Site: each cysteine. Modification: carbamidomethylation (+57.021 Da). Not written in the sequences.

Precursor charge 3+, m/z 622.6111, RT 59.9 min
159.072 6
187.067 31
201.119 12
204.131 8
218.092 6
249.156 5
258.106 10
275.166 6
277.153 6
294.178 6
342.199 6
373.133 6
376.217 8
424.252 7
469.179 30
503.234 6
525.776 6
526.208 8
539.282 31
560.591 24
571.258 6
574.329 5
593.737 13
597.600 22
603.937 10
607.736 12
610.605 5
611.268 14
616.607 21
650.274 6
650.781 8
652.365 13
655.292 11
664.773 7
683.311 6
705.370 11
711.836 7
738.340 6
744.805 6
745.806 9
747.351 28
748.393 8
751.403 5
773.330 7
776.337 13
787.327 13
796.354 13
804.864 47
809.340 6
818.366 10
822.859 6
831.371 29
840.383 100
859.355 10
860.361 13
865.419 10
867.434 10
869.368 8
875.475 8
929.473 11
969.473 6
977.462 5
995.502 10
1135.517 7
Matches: {"GEADALNLDGGYIYTAGK, carrying a calcium ion in place of two protons (+37.947 Da) at an undetermined site": "fairly high"}
Ions assigned:
mz,ion
840.383,y16++
804.864,y15++
539.282,y5+
831.371,y16-H2O++
747.351,y14++
560.591,y16+++
616.607,prec-H2O+++
796.354,y15-NH3++
652.365,y6+
655.292,y12++
929.473,y9+
258.106,b3+
204.131,y2+
376.217,y4+
711.836,y13++
738.340,y14-H2O++
277.153,internal-YI
275.166,y3+
373.133,b4+

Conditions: Cleavage enzyme: trypsin. Source instrument: impact II.